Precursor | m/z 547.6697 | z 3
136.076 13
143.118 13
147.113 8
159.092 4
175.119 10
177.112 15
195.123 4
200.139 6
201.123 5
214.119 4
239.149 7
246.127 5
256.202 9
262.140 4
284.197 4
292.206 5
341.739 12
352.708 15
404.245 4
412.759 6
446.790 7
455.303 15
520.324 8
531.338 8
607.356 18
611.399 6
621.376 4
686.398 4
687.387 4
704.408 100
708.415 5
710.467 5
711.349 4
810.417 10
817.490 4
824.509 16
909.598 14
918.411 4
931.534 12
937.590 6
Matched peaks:
- 175.119: y1
- 520.324: y4
- 607.356: y5
- 704.408: y6
- 352.708: y6 2+
- 817.490: y7
- 931.534: y8
- 611.399: b5
- 710.467: b6
- 824.509: b7
- 412.759: b7 2+
- 937.590: b8
- 686.398: y6-H2O
- 687.387: y6-NH3
- 239.149: b2-NH3
- 404.245: b7-NH3 2+
- 909.598: a8
- 214.119: int VN
First choice: VRKQVVNIPSFVVR, 0.99
Modified residues: none | Chemical formula: C75H129N23O18 | Matched intensity: 60% | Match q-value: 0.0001 | Neutral mass: 1639.987 Da | Stretches of unproven order: V1-V5, F11-V13

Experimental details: The analysed material came from Drosophila melanogaster. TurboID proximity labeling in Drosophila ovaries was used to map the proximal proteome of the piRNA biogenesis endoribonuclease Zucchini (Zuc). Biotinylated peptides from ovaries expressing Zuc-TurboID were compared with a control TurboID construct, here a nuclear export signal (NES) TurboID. The sample: material: ovary; genotype: transgenic Zucchini-TurboID; treatment: bait: Zucchini-TurboID; extract: streptavidin-enriched biotinylated peptides. Protein digestion was performed with trypsin. The measurements used Orbitrap Eclipse as the mass spectrometer and HCD for fragmentation.